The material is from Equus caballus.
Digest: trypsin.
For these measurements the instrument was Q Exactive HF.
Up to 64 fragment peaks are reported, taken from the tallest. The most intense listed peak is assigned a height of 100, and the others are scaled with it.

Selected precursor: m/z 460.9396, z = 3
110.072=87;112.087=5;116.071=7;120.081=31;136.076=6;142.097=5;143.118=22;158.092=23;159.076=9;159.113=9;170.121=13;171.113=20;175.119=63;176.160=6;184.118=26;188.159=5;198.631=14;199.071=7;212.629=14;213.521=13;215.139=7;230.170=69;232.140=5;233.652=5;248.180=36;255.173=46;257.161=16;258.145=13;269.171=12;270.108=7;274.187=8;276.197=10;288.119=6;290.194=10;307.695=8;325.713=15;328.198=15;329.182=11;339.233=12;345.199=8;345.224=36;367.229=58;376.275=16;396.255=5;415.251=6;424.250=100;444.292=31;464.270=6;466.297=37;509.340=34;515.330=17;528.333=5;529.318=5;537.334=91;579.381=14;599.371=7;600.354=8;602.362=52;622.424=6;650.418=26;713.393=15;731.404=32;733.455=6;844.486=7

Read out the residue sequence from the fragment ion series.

A neutral mass of 1379.797 Da follows from the precursor at m/z 460.9396 with charge 3+.

The y ions, taken from the C-terminus, build up from water plus a proton (19.018):
y1 175.119: +156.101 = R
y2 274.187: +99.068 = V
y3 345.224: +71.037 = A
y4 444.292: +99.068 = V
y5 515.330: +71.038 = A
y6 602.362: +87.032 = S
y7 731.404: +129.042 = E
y8 844.486: +113.082 = L/I
MH+ - last y ion: 536.32 = a stretch of undetermined residues

Here is the b series, read from the N-terminus and starting from a proton (1.007):
b1 367.229: +366.222 = H with the terminal +229.16
b2 424.250: +57.021 = G
b3 537.334: +113.084 = L/I
b4 650.418: +113.084 = L/I

[TMT6plex]-HGLLESAVAVR, calculated mass 1379.809 Da, is the peptide that was matched. Note that the steps do not separate L from I.

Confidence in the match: confident, 99%
Fragment matches: 424.250 b2; 537.334 b3; 110.072 immonium H; 230.170 intact tag; 175.119 y1; 367.229 b1; 602.362 y6; 345.224 y3; 509.340 a3; 731.404 y7; 444.292 y4; 650.418 b4; 184.118 b1^2; 158.092 y1-NH3; 143.118 GL-CO internal; 171.113 GL internal; 515.330 y5; 257.161 y2-NH3; 328.198 y3-NH3; 713.393 y7-H2O; 325.713 b4^2; 212.629 b2^2; 258.145 SAV internal; 269.171 b3^2; 339.233 a1; 329.182 SAVA internal; 159.076 SA internal; 274.187 y2; 270.108 ESA-H2O internal; 844.486 y8; 622.424 a4; 288.119 ESA internal; 112.087 immonium R-NH3; 396.255 a2